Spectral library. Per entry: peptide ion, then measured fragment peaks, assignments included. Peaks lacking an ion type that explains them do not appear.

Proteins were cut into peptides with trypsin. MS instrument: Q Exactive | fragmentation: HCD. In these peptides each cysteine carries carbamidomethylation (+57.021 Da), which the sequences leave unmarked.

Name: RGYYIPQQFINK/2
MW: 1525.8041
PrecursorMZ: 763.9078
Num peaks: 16
120.081 62 Imm-F
129.102 100 y1-18
130.086 21 y1-17
136.076 29 Imm-Y
147.113 37 y1
226.118 55 int(PQ)
244.128 16 y2-17
261.156 65 y2
354.178 36 int(PQQ)
374.240 16 y3
521.312 13 y4
540.257 20 b4
625.346 35 a5
653.345 97 b5
1006.510 19 b8
1153.580 30 b9
Assignment confidence: secure, 99%

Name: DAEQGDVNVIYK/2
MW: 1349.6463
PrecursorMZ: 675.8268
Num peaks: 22
129.102 29 y1-18
130.086 31 y1-17
136.075 13 Imm-Y
147.113 42 y1
159.076 100 a2
173.091 14 int(AE-28)
187.071 78 b2
201.087 11 int(AE)
214.118 23 int(VN)
240.097 36 int(EQ-18)
258.108 13 int(EQ)
310.175 57 y2
313.186 11 int(VNV)
316.113 23 b3
329.144 10 int(AEQ)
423.259 38 y3
522.327 15 y4
636.372 25 y5
735.440 22 y6
907.487 51 y8
1018.520 18 y9-17
1035.549 11 y9
Assignment confidence: probable, 90%